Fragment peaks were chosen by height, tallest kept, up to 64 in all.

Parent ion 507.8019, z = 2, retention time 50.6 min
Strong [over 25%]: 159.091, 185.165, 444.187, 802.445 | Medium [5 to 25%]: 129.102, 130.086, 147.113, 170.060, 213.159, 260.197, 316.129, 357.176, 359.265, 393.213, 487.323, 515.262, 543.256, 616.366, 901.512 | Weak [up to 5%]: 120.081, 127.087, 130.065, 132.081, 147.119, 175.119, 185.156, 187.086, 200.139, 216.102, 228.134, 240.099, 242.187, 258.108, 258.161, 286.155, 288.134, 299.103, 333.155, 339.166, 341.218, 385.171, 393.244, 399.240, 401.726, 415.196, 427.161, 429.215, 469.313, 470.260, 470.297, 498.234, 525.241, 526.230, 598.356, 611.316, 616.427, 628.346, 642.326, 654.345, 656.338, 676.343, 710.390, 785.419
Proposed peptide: LVWEQVIK [0.99]
Calculated mass: 1013.5910 Da
Precursor mass error: -1.7 ppm
Intensity explained: 89%
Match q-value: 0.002
Neutral mass: 1013.589 Da
Residues whose order the peaks leave open: none
Labelled peaks: 129.102 (y1-H2O); 130.086 (y1-NH3); 147.113 (y1); 159.091 (Imm-W); 185.165 (a2); 200.139 (int. QV-CO); 213.159 (b2); 228.134 (int. QV); 240.099 (int. EQ-H2O); 242.187 (y2-H2O); 258.108 (int. EQ); 258.161 (int. VW-CO); 260.197 (y2); 286.155 (int. VW); 288.134 (int. WE-CO); 316.129 (int. WE); 339.166 (int. EQV-H2O); 341.218 (int. QVI); 357.176 (int. EQV); 359.265 (y3); 393.213 (y6-NH3++); 399.240 (b3); 401.726 (y6++); 415.196 (int. VWE); 444.187 (int. WEQ); 469.313 (y4-H2O); 470.260 (int. EQVI); 470.297 (y4-NH3); 487.323 (y4); 543.256 (int. VWEQ); 598.356 (y5-H2O); 616.366 (y5); 628.346 (a5); 656.338 (b5); 785.419 (y6-NH3); 802.445 (y6); 901.512 (y7)

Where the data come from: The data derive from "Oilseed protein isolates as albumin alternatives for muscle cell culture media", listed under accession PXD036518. The study tests bulk oilseed protein isolates from rapeseed, cottonseed and soybean as cheap replacements for recombinant albumin in serum-free media for bovine muscle stem cells. The isolates were characterized by shotgun proteomics to relate their protein composition to their function in culture. Protease used: trypsin. Instrument = Orbitrap Exploris 480; fragmentation = HCD.